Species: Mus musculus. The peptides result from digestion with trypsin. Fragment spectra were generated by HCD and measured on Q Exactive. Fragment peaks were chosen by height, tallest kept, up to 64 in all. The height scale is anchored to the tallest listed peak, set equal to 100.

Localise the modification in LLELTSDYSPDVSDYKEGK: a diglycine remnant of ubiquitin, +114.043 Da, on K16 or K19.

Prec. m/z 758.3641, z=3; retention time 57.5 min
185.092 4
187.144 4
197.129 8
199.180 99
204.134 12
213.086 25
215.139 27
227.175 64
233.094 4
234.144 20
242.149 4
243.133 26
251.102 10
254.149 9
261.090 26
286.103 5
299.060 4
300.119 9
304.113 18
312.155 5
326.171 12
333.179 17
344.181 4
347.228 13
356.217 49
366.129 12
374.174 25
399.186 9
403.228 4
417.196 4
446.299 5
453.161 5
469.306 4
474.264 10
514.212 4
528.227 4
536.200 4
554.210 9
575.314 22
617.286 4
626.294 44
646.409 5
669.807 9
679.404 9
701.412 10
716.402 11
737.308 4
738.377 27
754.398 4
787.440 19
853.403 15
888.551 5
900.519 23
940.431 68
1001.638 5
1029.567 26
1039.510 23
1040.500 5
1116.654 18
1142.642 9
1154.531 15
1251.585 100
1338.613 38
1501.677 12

The signal assigned to y2 at 204.134 and y3 at 333.179 is compatible with K16 and not with K19. The peptide is LLELTSDYSPDVSDYK[GG]EGK, with the modification on K16.

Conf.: 99%
What each peak is:
185.092  int. SP
187.144  int. LT-28
197.129  int. LT-18
199.180  a2
204.134  y2
213.086  int. PD
215.139  int. LT
227.175  b2
243.133  int. LE
251.102  int. YS
286.103  int. TSD-18
300.119  int. SPD
304.113  int. TSD
312.155  int. PDV
326.171  int. ELT-18
333.179  y3
344.181  int. ELT
356.217  b3
366.129  int. SDY
399.186  int. SPDV
417.196  int. LTSD
453.161  int. SDYS
469.306  b4
514.212  int. PDVSD
575.314  y4
617.286  y10-18(2+)
626.294  y10(2+)
669.807  y11(2+)
738.377  y5
754.398  b7-18
853.403  y6
940.431  y7
1039.510  y8
1154.531  y9
1251.585  y10
1338.613  y11
1501.677  y12